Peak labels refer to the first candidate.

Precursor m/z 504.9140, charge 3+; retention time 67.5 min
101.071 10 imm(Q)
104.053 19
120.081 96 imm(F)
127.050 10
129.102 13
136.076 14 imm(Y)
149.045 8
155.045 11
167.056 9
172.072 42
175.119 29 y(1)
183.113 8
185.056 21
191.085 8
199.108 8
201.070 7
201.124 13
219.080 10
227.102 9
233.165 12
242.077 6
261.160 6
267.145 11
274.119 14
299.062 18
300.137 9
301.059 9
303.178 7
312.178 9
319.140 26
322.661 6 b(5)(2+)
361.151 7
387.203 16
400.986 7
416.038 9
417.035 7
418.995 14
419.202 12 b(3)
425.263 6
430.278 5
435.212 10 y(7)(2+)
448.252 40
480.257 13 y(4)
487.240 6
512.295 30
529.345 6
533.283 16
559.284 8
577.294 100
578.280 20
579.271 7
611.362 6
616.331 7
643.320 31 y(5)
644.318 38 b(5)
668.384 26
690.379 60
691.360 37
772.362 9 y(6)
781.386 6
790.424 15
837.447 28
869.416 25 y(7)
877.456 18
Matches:
- FRDPQPEYSAFR - confident
Mods: none
Chemical formula: C69H97N19O20
Precursor error: +2.9 ppm
Explained intensity: 26%
Cleavages seen: 6 of 11
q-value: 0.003
Stretches of unproven order: F1-D3, P4-Q5, S9-F11

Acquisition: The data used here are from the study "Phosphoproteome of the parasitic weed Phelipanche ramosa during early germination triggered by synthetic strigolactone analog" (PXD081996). Proteins were subjected to digestion with trypsin. The fragmentation method was HCD, and the measurements were made on Orbitrap Exploris 240.